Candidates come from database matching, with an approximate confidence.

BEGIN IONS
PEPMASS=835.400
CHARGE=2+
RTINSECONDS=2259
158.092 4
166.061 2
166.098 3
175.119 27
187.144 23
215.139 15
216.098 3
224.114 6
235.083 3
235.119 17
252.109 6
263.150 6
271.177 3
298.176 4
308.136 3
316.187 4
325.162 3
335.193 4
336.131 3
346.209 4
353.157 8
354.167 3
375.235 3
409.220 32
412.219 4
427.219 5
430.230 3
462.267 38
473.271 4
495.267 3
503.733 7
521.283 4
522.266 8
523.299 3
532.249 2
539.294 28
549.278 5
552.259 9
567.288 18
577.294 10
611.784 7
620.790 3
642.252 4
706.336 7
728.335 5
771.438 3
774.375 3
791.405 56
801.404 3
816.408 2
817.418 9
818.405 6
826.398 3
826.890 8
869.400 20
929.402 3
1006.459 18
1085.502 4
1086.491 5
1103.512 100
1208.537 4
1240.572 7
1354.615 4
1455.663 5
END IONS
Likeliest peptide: TLTNHPHYEDSSLR
Reliability: 0.99
Modifications: none
Chemical formula: C71H108N22O25
Calculated monoisotopic mass: 1668.7856 Da
Neutral mass: 1668.785 Da
Peak annotations:
- y9, 1103.512
- y4, 462.267
- a5, 539.294
- y1, 175.119
- a2, 187.144
- y7, 869.400
- b5, 567.288
- y8, 1006.459
- internal-HP, 235.119
- b2, 215.139
- y5, 577.294
- y9 2+, 552.259
- internal-TNH, 353.157
- parent-NH3 2+, 826.890
- y10-H2O 2+, 611.784
- y10, 1240.572
- y6, 706.336
- y8 2+, 503.733
- internal-NH, 252.109
- internal-NH-CO, 224.114
- b5-H2O, 549.278
- y12 2+, 728.335
- y12, 1455.663
- y9-NH3, 1086.491
- b4-H2O, 412.219
- b3-H2O, 298.176
- y11, 1354.615
- y1-NH3, 158.092
- internal-PHYED, 642.252
- y9-H2O, 1085.502
- b10, 1208.537
- b3, 316.187
- y2-NH3, 271.177
- parent-H2O 2+, 826.398
- b4, 430.230
- y10 2+, 620.790
- internal-TN, 216.098
- y3, 375.235
- b7, 801.404

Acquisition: Organism: Homo sapiens. Conditions of this sample: clinical group: histologically normal; time: fetal; material: brain; extract: basic reversed-phase peptide fractionation; method: basic reversed-phase fractionation, LTQ Orbitrap Elite; fraction: 24. Digestion was done with trypsin. Acquired with HCD fragmentation.